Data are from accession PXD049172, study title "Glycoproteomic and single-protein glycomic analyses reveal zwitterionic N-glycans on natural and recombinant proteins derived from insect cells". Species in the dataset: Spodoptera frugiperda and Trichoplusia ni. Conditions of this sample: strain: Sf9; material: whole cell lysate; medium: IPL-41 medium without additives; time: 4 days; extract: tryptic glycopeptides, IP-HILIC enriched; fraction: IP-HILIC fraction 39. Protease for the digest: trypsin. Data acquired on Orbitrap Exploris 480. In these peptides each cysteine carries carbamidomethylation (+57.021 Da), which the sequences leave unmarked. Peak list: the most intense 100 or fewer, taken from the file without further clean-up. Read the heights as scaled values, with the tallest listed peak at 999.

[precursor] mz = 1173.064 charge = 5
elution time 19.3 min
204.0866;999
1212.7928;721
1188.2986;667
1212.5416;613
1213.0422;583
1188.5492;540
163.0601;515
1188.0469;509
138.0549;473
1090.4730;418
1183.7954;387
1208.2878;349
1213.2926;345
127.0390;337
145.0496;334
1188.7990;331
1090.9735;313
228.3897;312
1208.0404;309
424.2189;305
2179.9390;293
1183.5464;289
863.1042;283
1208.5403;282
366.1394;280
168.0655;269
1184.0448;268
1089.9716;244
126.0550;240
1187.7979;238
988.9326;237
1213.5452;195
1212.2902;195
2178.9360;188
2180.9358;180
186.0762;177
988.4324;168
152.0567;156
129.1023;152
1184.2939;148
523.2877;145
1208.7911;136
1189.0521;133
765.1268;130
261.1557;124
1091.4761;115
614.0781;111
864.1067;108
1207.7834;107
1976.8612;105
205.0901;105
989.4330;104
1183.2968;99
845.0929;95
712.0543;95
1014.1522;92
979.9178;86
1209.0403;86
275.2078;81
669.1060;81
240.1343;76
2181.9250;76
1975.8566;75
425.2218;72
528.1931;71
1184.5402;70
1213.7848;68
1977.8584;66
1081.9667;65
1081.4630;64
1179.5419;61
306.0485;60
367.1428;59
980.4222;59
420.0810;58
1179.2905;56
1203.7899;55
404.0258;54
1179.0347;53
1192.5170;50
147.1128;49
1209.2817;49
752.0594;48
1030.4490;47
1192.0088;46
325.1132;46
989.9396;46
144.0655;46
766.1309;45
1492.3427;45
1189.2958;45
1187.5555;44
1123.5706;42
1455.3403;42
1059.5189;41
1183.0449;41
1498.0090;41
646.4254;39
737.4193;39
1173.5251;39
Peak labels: 147.1128 y1 +K, 261.1557 y2 +N, 424.2189 y3 +Y, 523.2877 y4 +V, 737.4193 y6 +TL, 129.1023 y1-H2O, 138.0549 HexNAc fragment oxonium, 144.0655 HexNAc fragment oxonium, 168.0655 HexNAc-2H2O oxonium, 186.0762 HexNAc-H2O oxonium, 204.0866 HexNAc oxonium, 366.1394 HexHexNAc oxonium, 528.1931 Hex2HexNAc oxonium, 988.4324 Y0++, 1089.9716 Y1++, 1975.8566 Y0, 2178.9360 Y1, 205.0901 HexNAc oxonium 13C, 367.1428 HexHexNAc oxonium 13C, 425.2218 y3 13C, 988.9326 Y0++ 13C, 989.4330 Y0++ 13C2, 989.9396 Y0++ 13C3, 1090.4730 Y1++ 13C, 1090.9735 Y1++ 13C2, 1091.4761 Y1++ 13C3, 1976.8612 Y0 13C, 1977.8584 Y0 13C2, 2179.9390 Y1 13C, 2180.9358 Y1 13C2, 2181.9250 Y1 13C3
Best candidate: TNDDSETNNTM(ox)TLVYNK plus an N-glycan near 3883 Da; its composition is open, taking the precursor as the M+2 isotope peak
Probability correct: 90%
Competing matches: n/a
Neutral mass: 5860.284 Da